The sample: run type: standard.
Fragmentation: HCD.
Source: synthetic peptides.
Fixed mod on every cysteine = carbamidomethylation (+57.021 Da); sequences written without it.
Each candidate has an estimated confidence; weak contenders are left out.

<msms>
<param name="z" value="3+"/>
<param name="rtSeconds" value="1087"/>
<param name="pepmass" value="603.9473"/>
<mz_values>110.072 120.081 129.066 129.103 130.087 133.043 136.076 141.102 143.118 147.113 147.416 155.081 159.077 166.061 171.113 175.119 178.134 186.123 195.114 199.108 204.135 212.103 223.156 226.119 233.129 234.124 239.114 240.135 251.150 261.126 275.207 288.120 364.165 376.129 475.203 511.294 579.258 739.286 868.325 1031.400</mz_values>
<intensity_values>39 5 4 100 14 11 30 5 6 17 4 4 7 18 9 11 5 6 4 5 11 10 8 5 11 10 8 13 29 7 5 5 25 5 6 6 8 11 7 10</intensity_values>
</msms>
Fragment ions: 147.113 is y1 | 204.135 is y2 | 364.165 is y3 | 579.258 is y5 | 739.286 is y6 | 868.325 is y7 | 1031.400 is y8 | 251.150 is b2 | 129.103 is y1-H2O | 130.087 is y1-NH3 | 186.123 is y2-H2O | 475.203 is y4-NH3 | 223.156 is a2 | 159.077 is int. TG | 239.114 is int. HT | 288.120 is int. TGE | 376.129 is int. CSQ | 110.072 is imm. H | 133.043 is imm. C(cam) | 136.076 is imm. Y
Top candidate: IHTGEKLYECSQCGK
Estimated probability: 0.99
PTMs: only the fixed ones
Calculated monoisotopic mass: 1808.8186 Da
Explained intensity: 71%
Stretches of unproven order: I1-H2, T3-L7, S11-Q12